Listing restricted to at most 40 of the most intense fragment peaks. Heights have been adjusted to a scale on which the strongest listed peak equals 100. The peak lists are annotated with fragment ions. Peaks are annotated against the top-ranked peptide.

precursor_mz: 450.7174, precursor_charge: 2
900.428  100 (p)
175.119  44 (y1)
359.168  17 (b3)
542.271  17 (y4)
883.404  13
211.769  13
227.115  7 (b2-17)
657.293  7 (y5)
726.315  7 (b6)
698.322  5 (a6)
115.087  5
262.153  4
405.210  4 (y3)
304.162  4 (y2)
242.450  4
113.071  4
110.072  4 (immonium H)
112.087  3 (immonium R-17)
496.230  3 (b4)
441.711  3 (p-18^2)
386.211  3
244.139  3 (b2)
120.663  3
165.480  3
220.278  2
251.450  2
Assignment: SRDHTER
Conf.: 0.99
Modified residues: none
Error: -0.8 ppm
Bond coverage: 5 of 6
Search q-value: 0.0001
Protein match: 3-phosphoshikimate 1-carboxyvinyltransferase (aroA, P20691)
Protein positions: 190-196

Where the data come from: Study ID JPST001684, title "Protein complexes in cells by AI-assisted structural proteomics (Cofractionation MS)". Species sampled: Bacillus subtilis subsp. subtilis str. 168. Recorded for this sample: strain: 168. Proteins were proteolysed with trypsin. Instrument = Q Exactive.